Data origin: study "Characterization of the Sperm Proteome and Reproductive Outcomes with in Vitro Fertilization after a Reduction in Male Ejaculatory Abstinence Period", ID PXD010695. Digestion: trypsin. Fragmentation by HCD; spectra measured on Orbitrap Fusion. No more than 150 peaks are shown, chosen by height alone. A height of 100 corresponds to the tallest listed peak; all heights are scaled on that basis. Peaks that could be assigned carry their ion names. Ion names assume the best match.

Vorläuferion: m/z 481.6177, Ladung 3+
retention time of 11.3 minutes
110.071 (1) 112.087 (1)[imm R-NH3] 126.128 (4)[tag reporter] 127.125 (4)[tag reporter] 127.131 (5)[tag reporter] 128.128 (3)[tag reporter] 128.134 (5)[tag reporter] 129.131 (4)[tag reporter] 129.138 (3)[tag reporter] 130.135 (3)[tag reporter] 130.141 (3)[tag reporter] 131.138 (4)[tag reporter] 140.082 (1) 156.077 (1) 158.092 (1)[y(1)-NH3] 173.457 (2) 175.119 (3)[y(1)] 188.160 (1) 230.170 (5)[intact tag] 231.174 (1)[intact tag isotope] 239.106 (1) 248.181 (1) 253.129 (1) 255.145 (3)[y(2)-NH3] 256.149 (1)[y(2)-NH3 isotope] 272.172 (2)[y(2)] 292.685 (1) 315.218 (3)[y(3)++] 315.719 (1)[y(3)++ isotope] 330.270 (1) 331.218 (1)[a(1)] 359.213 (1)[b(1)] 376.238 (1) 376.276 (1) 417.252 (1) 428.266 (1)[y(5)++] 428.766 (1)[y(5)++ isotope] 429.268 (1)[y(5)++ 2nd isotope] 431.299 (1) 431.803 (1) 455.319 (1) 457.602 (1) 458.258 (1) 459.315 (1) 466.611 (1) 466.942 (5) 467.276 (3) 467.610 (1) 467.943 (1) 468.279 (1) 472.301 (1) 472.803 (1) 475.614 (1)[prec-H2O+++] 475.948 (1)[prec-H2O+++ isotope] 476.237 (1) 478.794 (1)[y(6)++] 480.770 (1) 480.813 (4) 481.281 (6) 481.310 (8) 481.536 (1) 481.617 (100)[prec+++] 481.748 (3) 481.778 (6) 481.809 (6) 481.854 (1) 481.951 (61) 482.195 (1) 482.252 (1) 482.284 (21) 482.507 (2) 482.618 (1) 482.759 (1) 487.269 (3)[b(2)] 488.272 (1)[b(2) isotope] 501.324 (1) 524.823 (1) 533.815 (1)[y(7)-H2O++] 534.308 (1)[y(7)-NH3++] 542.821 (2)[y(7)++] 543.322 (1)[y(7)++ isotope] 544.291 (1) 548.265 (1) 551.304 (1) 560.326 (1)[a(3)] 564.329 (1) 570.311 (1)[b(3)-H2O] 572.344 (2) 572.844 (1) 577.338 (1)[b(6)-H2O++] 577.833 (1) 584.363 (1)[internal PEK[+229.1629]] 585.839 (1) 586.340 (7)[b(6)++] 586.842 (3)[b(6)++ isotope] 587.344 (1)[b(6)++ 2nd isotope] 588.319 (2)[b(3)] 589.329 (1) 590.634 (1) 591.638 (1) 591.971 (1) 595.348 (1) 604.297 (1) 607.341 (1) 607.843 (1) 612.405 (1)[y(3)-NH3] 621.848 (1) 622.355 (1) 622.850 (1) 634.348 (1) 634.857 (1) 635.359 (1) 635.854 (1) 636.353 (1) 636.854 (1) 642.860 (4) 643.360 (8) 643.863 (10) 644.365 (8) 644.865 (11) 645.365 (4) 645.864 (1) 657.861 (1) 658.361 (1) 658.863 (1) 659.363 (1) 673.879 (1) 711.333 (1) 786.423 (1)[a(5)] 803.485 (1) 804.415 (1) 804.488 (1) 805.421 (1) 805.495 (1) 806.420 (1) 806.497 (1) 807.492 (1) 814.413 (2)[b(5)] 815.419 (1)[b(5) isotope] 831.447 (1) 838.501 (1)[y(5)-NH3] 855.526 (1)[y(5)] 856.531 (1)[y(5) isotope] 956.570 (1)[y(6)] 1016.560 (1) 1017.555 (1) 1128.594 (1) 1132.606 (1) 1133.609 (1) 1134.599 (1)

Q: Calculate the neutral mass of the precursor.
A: From (m/z − 1.00728) × 3 we get 1441.831 Da.

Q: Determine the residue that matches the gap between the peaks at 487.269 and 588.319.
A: The spacing of 101.050 matches threonine (T), whose residue mass is 101.048.

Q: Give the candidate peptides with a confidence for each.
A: [+229.1629]-EQTPEK[+229.1629]PR
How sure: very high

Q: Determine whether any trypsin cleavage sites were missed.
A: Missed sites: 0.